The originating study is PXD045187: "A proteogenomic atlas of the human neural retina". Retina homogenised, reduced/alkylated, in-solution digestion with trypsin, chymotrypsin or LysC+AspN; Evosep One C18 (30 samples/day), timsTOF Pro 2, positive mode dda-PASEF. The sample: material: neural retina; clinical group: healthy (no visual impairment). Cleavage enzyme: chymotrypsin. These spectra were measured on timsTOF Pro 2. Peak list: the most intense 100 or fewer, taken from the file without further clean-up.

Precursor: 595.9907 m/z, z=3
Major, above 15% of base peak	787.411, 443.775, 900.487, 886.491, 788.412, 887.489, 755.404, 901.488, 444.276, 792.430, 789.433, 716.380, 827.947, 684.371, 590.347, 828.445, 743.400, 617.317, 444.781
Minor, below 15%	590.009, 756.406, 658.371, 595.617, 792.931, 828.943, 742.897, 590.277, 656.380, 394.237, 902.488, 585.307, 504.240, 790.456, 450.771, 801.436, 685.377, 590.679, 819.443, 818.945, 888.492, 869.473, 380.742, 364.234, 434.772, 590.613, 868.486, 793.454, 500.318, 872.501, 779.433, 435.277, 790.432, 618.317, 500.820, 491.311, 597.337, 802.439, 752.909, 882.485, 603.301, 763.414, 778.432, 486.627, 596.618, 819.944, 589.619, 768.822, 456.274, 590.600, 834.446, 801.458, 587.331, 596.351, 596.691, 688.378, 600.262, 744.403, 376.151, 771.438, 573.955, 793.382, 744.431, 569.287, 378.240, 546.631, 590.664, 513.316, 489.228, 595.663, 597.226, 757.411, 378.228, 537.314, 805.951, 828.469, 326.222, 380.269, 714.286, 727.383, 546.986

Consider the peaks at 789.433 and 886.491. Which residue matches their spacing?
Between the peaks lies a gap of 97.058, matching proline (P), for which the residue mass is 97.053.

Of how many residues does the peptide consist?
16 residues.

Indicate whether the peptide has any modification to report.
None.

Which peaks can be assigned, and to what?
787.411 is b7, 900.487 is b8, 886.491 is y8, 788.412 is b7 iso1, 887.489 is y8 iso1, 901.488 is b8 iso1, 792.430 is b14 2+, 789.433 is y7, 827.947 is b15 2+, 684.371 is internal PTEKEV, 590.347 is prec-H2O 3+ iso1, 828.445 is b15 2+ iso1, 743.400 is y13-NH3 2+, 590.009 is prec-H2O 3+, 658.371 is b6, 792.931 is b14 2+ iso1, 828.943 is b15 2+ iso2, 742.897 is b13 2+, 902.488 is b8 iso2, 801.436 is y14 2+, 685.377 is internal PTEKEV iso1, 819.443 is b15-H2O 2+ iso1, 818.945 is b15-H2O 2+, 888.492 is y8 iso2, 869.473 is y8-NH3, 868.486 is y8-H2O, 872.501 is a8, 790.432 is y7 iso1, 882.485 is b8-H2O, 819.944 is b15-H2O 2+ iso2, 688.378 is y6, 771.438 is y7-H2O

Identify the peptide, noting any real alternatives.
ALVKDMELPTEKEVAL - 99%